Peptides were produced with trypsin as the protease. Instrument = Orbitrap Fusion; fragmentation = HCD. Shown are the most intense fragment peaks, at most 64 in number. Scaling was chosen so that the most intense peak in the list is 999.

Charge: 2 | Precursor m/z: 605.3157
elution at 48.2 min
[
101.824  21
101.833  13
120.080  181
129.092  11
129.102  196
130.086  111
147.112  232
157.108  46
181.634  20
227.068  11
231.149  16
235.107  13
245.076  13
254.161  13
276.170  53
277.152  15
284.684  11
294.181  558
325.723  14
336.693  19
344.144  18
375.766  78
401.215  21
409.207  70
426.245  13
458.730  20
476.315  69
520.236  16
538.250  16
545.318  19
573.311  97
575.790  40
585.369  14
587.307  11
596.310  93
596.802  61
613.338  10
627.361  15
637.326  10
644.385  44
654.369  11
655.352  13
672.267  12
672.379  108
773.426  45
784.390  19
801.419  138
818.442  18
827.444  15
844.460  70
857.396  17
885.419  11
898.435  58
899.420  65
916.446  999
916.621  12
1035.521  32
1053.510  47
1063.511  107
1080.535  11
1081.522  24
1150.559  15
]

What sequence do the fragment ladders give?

Given a precursor m/z of 605.3157 and a charge of 2+, the neutral mass equals 1208.617 Da.

Beginning at water plus a proton (19.018), read the y ions from the C-terminus:
y1 147.112: +128.094 = K
y2 294.181: +147.069 = F
y3 409.207: +115.026 = D
y4 538.250: +129.043 = E
y5 637.326: +99.076 = V
y6 784.390: +147.064 = F
y7 885.419: +101.029 = T
y9 1053.510: +168.091 = possibly A + P
The last y ion falls 156.11 short of MH+, which corresponds to R

b ions, from the N-terminus, starting at a proton (1.007):
b2 254.161: +253.154 = possibly P + R
b4 426.245: +172.084 = possibly A + T
b5 573.311: +147.066 = F
b6 672.379: +99.068 = V
b7 801.419: +129.040 = E
b8 916.446: +115.027 = D
b9 1063.511: +147.065 = F
Final b -> MH+ less water: 128.10 = K

Joining the ladders at b 254.161 and y 1053.510: 97.04 = P
Joining the ladders at b 254.161 and y 885.419: 71.05 = A

The match is RPATFVEDFK (calculated mass 1208.619 Da).

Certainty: 0.99
Fragment ions: 147.112 is y1 +K; 294.181 is y2 +F; 409.207 is y3 +D; 538.250 is y4 +E; 637.326 is y5 +V; 784.390 is y6 +F; 885.419 is y7 +T; 1053.510 is y9 +PA; 254.161 is b2 +RP; 426.245 is b4 +AT; 573.311 is b5 +F; 672.379 is b6 +V; 336.693 is b6^2; 801.419 is b7 +E; 401.215 is b7^2; 916.446 is b8 +D; 458.730 is b8^2; 1063.511 is b9 +F; 129.102 is y1-H2O; 130.086 is y1-NH3; 276.170 is y2-H2O; 277.152 is y2-NH3; 520.236 is y4-H2O; 1035.521 is y9-H2O; 654.369 is b6-H2O; 655.352 is b6-NH3; 898.435 is b8-H2O; 899.420 is b8-NH3; 545.318 is a5; 644.385 is a6; 773.426 is a7; 596.310 is prec-H2O^2; 596.802 is prec-NH3^2; 245.076 is ED internal; 344.144 is VED internal; 120.080 is Imm-F